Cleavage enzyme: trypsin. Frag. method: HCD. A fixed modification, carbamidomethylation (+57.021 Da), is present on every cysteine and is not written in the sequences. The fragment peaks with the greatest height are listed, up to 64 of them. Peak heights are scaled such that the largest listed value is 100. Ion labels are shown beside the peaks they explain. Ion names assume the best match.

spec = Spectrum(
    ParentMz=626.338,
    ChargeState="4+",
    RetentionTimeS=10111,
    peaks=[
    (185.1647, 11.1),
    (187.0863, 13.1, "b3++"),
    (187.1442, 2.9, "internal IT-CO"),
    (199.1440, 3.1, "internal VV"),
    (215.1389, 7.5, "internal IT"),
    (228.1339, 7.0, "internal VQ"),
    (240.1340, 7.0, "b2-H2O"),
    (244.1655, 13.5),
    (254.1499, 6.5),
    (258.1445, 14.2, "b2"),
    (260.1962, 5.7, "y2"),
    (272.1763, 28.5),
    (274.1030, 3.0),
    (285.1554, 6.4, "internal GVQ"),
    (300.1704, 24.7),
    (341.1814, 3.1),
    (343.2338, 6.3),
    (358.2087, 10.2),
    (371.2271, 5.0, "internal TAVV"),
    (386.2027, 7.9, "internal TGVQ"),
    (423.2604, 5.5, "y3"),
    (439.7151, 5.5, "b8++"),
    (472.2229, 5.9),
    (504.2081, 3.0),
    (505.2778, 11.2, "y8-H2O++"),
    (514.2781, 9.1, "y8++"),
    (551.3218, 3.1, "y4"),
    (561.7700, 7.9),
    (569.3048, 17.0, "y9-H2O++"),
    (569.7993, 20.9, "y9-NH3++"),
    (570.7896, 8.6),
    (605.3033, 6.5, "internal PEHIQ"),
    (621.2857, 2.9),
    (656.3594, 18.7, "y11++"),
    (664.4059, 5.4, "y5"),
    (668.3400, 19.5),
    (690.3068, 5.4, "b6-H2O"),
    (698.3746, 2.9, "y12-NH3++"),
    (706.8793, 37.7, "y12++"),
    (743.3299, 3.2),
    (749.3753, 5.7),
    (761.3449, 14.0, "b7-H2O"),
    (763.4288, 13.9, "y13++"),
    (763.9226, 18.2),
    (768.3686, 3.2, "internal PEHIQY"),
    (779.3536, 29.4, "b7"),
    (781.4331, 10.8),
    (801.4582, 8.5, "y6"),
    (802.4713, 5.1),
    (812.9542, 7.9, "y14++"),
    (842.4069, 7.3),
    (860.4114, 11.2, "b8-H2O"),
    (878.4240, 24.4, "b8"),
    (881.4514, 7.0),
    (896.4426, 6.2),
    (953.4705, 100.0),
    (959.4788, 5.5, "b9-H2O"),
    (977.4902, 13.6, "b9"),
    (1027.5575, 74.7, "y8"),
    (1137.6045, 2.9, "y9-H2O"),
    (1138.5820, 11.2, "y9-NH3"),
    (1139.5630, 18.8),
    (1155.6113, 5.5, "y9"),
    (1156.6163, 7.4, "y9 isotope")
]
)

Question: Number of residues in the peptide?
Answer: It has 22 residues.

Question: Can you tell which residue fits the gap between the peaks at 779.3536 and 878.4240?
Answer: With a residue mass of 99.0684, valine (V) matches the gap of 99.0704.

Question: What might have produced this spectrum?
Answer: EKDSFTAVVITGVQPEHIQYLK, probability 0.99

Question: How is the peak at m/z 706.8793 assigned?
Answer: m/z: 706.8793 | Ion: y12++ | Description: the last 12 residues (TGVQPEHIQYLK), charge 2+

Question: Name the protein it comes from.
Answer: Structural maintenance of chromosomes flexible hinge domain-containing protein 1 (SMCHD1, A6NHR9), residues 315 to 336.